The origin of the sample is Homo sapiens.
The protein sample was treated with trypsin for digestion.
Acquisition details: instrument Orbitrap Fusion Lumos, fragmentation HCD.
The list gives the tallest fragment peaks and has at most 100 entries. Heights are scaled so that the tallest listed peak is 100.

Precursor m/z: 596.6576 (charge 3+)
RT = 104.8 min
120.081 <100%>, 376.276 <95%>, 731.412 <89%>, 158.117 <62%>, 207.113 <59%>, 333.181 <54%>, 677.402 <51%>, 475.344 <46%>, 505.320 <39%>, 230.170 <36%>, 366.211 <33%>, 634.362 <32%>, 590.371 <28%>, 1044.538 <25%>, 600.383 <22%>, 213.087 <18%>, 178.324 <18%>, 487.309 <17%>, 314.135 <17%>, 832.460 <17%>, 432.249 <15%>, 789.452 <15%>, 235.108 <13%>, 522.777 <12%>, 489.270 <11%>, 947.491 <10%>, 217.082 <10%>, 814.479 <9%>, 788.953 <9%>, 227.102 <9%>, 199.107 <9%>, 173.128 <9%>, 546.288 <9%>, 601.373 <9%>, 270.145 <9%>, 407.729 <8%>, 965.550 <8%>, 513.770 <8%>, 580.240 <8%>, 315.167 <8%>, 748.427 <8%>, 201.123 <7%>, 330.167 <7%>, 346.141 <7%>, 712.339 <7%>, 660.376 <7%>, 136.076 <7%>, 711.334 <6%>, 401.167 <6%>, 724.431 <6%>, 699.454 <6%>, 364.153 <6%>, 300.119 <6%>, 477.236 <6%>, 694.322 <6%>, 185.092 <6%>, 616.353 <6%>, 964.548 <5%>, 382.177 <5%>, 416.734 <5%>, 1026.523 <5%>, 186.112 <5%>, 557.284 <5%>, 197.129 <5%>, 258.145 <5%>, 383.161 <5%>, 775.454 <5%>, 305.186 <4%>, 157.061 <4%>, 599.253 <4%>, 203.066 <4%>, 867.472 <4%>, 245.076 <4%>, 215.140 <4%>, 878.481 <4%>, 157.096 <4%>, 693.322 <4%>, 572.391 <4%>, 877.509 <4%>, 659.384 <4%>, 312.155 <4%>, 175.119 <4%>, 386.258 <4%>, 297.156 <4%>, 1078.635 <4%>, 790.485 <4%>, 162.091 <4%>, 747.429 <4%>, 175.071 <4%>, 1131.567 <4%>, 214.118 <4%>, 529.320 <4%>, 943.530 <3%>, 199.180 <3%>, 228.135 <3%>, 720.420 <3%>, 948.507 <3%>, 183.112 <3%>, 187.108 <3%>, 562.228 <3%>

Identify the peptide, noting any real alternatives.
SFFSEIISSISDVK[TMT6plex] - secure

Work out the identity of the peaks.
120.081 = Imm-F; 207.113 = a2; 230.170 = whole tag; 235.108 = b2; 312.155 = int(SEI-H2O); 330.167 = int(SEI); 346.141 = int(FSE-H2O); 364.153 = int(FSE); 376.276 = y1; 382.177 = b3; 475.344 = y2; 477.236 = int(FSEI); 580.240 = b5-H2O; 590.371 = y3; 677.402 = y4; 693.322 = b6-H2O; 711.334 = b6; 790.485 = y5; 964.548 = y7

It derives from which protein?
Serine/threonine-protein phosphatase 2A 55 kDa regulatory subunit B alpha isoform (PPP2R2A, P63151), residues 279 to 292 (other genes whose proteins hold it: 2).

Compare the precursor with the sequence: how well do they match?
Error -2.6 ppm vs. calculated m/z 596.6591.

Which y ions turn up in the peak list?
y1, y2, y3, y4, y5 and y7.

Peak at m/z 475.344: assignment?
The signal at m/z 475.344 corresponds to y2, namely the last 2 residues (VK), charge 1+.